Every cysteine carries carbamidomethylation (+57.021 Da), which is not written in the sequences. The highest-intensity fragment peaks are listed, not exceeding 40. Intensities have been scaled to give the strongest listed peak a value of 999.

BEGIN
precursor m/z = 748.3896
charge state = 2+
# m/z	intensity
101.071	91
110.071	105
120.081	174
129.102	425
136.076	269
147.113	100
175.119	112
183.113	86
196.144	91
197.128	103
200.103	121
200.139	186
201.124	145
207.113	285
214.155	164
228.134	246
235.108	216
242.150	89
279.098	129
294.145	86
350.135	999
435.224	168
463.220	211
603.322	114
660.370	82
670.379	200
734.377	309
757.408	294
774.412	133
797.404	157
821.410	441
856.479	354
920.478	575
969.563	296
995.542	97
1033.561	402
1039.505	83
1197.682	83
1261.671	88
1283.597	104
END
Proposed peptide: AYDIIVSPM[Oxidation]LTEK
Confidence: almost certain, 99%
Lower-ranked matches: none
Modifications: oxidation on M9
Molecular formula: C67H110N14O22S
Backbone bonds with an ion: 7 of 12
Stretches of unproven order: A1-Y2, P8-E12
Annotated peaks: 147.11 = y1, 734.38 = y6, 821.41 = y7, 920.48 = y8, 1033.56 = y9, 1261.67 = y11, 235.11 = b2, 350.14 = b3, 463.22 = b4, 129.10 = y1-H2O, 670.38 = y6-CH4SO, 757.41 = y7-CH4SO, 856.48 = y8-CH4SO, 969.56 = y9-CH4SO, 1197.68 = y11-CH4SO, 207.11 = a2, 435.22 = a4, 279.10 = YD internal, 136.08 = imm. Y

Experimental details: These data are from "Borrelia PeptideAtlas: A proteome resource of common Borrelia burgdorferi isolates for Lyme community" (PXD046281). Organism(s): Borreliella burgdorferi. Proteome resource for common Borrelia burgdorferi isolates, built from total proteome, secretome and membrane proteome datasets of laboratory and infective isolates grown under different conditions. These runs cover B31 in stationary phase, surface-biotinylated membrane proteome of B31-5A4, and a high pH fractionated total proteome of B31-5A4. Sample conditions: run type: fraction series; strain: B31-5A4; extract: total proteome, high pH reversed-phase fractionation; fraction: fraction 2.